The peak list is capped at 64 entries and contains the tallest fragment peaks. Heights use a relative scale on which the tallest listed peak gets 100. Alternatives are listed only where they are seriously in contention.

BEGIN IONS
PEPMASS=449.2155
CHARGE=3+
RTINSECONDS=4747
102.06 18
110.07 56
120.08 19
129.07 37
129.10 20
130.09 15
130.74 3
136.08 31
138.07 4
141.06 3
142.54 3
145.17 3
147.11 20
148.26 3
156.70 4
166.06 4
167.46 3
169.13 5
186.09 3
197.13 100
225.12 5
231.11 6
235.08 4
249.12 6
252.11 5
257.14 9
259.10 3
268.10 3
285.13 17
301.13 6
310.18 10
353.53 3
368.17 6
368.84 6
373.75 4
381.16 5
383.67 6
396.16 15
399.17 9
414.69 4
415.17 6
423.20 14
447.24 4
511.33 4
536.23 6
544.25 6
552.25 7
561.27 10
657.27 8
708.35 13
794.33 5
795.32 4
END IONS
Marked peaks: {"147.11": "y1 +K", "310.18": "y2 +Y", "447.24": "y3 +H", "561.27": "y4 +N", "708.35": "y5 +F", "423.20": "y6²⁺ +H", "225.12": "b2 +[Gln->pyro-Glu]-QI", "129.10": "y1-H2O", "130.09": "y1-NH3", "544.25": "y4-NH3", "414.69": "y6-NH3²⁺", "552.25": "y8-H2O²⁺", "197.13": "a2", "252.11": "NH internal", "257.14": "FH-CO internal", "285.13": "FH internal", "301.13": "HY internal", "399.17": "HFN internal", "415.17": "NHY internal", "102.06": "Imm-E", "110.07": "Imm-H", "120.08": "Imm-F", "136.08": "Imm-Y"}
Candidates, best first:
- [Gln->pyro-Glu]-QIEFHFNHYK - 99%
Calculated mass: 1344.6251 Da
Precursor mass error: -0.3 ppm
Intensity explained: 71%
Bond coverage: 7 of 9
Residues the ladder does not order: Q1-I2, E3-F4

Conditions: Digestion was done with trypsin. The instrument in this experiment was Q Exactive; ions were fragmented by HCD.